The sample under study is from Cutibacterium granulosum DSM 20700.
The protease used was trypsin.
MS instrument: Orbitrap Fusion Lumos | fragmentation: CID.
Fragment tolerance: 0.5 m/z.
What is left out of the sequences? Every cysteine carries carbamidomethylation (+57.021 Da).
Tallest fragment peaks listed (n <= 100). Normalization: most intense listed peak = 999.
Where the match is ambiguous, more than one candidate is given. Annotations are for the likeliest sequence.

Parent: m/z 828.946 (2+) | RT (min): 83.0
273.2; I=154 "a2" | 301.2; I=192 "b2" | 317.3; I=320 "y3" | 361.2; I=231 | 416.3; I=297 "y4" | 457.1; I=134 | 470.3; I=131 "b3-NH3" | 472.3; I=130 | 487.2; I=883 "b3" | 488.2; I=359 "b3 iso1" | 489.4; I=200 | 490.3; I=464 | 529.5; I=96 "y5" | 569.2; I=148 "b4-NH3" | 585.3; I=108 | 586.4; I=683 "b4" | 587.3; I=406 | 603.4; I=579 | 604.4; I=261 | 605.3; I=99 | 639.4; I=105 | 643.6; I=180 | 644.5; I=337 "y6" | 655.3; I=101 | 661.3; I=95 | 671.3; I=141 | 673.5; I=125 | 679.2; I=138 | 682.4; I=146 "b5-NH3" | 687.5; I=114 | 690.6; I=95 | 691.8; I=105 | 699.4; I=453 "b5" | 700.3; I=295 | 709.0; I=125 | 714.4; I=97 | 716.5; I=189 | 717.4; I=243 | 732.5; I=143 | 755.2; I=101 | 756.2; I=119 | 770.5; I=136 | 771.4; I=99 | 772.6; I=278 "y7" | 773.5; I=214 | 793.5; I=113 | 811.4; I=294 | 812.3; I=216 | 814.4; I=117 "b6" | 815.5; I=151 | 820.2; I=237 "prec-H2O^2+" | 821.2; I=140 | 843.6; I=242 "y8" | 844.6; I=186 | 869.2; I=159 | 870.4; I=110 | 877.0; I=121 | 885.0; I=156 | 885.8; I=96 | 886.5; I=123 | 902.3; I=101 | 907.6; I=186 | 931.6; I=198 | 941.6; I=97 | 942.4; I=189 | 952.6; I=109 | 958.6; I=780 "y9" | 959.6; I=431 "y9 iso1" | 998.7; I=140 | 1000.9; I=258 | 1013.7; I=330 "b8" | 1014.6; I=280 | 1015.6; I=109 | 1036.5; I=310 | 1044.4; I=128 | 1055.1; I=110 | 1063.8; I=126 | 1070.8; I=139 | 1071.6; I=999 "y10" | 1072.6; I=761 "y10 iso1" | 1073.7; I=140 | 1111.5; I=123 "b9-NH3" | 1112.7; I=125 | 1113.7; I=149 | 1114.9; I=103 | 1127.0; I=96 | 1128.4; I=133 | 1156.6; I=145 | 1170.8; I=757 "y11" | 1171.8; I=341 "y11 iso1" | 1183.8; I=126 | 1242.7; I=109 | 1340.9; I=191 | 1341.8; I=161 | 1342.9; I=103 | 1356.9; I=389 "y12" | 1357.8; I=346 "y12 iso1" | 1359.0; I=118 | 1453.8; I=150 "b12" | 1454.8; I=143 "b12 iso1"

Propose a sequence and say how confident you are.
NWWVIDAQDIVLGK
Certainty: very high, 99%
Not ruled out: nothing close

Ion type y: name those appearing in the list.
y3, y4, y5, y6, y7, y8, y9, y10, y11 and y12.